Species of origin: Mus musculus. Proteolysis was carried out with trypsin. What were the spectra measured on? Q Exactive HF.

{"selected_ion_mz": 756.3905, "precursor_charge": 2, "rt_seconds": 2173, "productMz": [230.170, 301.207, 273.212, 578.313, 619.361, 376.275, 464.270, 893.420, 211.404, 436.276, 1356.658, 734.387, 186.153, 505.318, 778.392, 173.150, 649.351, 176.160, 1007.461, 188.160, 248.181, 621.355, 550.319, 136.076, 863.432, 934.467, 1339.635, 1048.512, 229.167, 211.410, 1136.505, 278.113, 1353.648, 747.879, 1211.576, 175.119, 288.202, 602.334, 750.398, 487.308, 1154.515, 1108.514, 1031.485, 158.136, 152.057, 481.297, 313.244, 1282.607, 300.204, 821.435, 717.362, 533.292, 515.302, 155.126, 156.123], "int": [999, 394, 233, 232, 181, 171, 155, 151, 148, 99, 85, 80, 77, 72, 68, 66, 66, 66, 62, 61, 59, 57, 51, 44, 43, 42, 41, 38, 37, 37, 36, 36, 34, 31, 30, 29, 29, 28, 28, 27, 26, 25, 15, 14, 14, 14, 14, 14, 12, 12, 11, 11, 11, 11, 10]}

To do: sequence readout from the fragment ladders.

Neutral mass 1510.766 Da (precursor m/z 756.3905, 2+).

Beginning at water plus a proton (19.018), read the y ions from the C-terminus:
y1 376.275: +357.257 = K(+229.16)
y2 505.318: +129.043 = E
y3 619.361: +114.043 = N
y4 734.387: +115.026 = D
y5 863.432: +129.045 = E
y6 934.467: +71.035 = A
y7 1048.512: +114.045 = N
y8 1211.576: +163.064 = Y
Delta mass, final y ion to intact peptide (MH+): 300.20 = A with the terminal +229.16

With a proton (1.007) as the starting point, the b ladder from the N-terminus reads:
b1 301.207: +300.200 = A with the terminal +229.16
b2 464.270: +163.063 = Y
b3 578.313: +114.043 = N
b4 649.351: +71.038 = A
b5 778.392: +129.041 = E
b6 893.420: +115.028 = D
b7 1007.461: +114.041 = N
b8 1136.505: +129.044 = E
Step from the last b ion to MH+ less water: 357.26 = K(+229.16)

The spectrum is assigned to [+229.1629]-AYNAEDNEK[+229.1629], calculated mass 1510.767 Da.

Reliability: 99%
Peak annotations: {"Y immonium": 136.076, "cleaved tag": 230.170, "a1": 273.212, "internal YN": 278.113, "b1": 301.207, "y1": 376.275, "a2": 436.276, "b2": 464.270, "y2-18": 487.308, "y2": 505.318, "a3": 550.319, "b3": 578.313, "y3-17": 602.334, "y3": 619.361, "a4": 621.355, "b4": 649.351, "y4-17": 717.362, "y4": 734.387, "precursor-17^2+": 747.879, "a5": 750.398, "b5": 778.392, "y5": 863.432, "b6": 893.420, "y6": 934.467, "b7": 1007.461, "y7-17": 1031.485, "y7": 1048.512, "a8": 1108.514, "b8": 1136.505, "y8": 1211.576}